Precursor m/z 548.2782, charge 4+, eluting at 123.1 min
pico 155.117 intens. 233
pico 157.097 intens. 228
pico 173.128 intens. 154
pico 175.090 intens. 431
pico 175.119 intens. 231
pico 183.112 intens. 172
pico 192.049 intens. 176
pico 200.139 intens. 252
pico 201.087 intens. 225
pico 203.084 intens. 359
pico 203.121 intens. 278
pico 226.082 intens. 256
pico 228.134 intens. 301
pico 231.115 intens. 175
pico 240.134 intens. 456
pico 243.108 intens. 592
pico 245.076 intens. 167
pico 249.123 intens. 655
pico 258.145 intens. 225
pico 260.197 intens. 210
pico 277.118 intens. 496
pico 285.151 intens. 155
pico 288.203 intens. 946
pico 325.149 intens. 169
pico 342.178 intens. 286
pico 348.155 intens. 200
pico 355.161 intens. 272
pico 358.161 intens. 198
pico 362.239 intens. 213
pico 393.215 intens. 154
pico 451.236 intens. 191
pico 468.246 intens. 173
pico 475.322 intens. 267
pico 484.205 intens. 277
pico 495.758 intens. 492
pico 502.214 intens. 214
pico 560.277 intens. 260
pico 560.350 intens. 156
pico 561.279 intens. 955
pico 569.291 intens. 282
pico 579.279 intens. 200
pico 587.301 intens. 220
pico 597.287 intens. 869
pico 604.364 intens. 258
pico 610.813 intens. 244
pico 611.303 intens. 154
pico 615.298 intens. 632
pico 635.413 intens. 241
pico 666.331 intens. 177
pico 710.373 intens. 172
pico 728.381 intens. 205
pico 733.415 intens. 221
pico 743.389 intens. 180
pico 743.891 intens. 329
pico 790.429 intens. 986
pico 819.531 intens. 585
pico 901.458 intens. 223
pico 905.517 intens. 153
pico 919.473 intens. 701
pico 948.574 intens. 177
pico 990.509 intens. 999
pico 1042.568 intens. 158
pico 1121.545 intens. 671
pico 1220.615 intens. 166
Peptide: EKDEIINQVMAEGEELSKK, confident
Modifications: none
Chemical formula: C92H156N24O35S
Calculated monoisotopic mass: 2189.0886 Da
Error: -2.2 ppm
Order taken from the database: E1-K2, D3-E4, N7-Q8, S17-K19
Assigned peaks: 175.090 internal MA-CO; 200.139 internal IN-CO; 201.087 internal AE; 203.084 internal MA; 203.121 internal VM-CO; 228.134 internal IN; 231.115 internal VM; 240.134 b2-H2O; 243.108 internal NQ; 245.076 internal DE; 258.145 b2; 342.178 internal NQV; 355.161 b3-H2O; 358.161 internal DEI; 362.239 y3; 451.236 y8-H2O^2+; 475.322 y4; 484.205 b4-H2O; 495.758 y9^2+; 502.214 b4; 561.279 y10^2+; 587.301 a5; 597.287 b5-H2O; 604.364 y5; 610.813 y11^2+; 615.298 b5; 666.331 y12-NH3^2+; 710.373 b6-H2O; 728.381 b6; 733.415 y6; 790.429 y7; 901.458 y8-H2O; 919.473 y8; 990.509 y9; 1121.545 y10; 1220.615 y11

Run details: The sample derives from Arabidopsis thaliana. The study asks which proteins are near the Arabidopsis FRIENDLY (FMT) protein during translation, using TurboID proximity labelling. Seedlings expressing Turbo-FMT or the Turbo-YFP control were labelled with biotin, with or without prior cycloheximide to block translation. Biotinylated proteins were purified and identified by LC-MS/MS. Recorded for this sample: material: seedlings; time: 8 days growth, 6 h biotin labelling; medium: liquid medium; extract: streptavidin-purified biotinylated proteins, on-bead trypsin digest. enzyme=trypsin. Mass spectrometer used: Q Exactive Plus.